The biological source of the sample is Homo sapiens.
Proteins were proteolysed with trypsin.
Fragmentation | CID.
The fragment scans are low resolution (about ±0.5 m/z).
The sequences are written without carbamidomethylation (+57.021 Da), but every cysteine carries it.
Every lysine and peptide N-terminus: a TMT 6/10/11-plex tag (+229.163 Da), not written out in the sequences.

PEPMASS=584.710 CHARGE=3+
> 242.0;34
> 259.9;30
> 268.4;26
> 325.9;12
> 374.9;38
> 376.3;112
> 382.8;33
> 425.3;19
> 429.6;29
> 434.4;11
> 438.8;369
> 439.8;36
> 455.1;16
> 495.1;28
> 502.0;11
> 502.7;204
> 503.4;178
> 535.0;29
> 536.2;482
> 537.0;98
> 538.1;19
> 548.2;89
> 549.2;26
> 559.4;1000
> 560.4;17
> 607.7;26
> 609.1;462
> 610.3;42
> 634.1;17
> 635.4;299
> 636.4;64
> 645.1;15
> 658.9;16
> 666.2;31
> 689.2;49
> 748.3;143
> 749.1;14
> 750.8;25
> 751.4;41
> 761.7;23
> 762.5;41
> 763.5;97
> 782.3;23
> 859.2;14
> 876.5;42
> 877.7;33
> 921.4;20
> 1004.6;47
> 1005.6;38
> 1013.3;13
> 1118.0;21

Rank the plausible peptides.
LLPPLLQIVCK
Posterior probability: 0.90

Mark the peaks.
y1 (376.3), y2 (536.2), y3 (635.4), y4 (748.3), y4++ (374.9), y6++ (495.1), b5 (763.5), b7 (1004.6), b7++ (502.7), b8++ (559.4), b9++ (609.1), b10++ (689.2), y5++ or b6++ (438.8), y3 isotope (636.4), b7 isotope (1005.6)

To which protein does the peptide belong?
Importin-4 (IPO4, Q8TEX9), residues 391 to 401.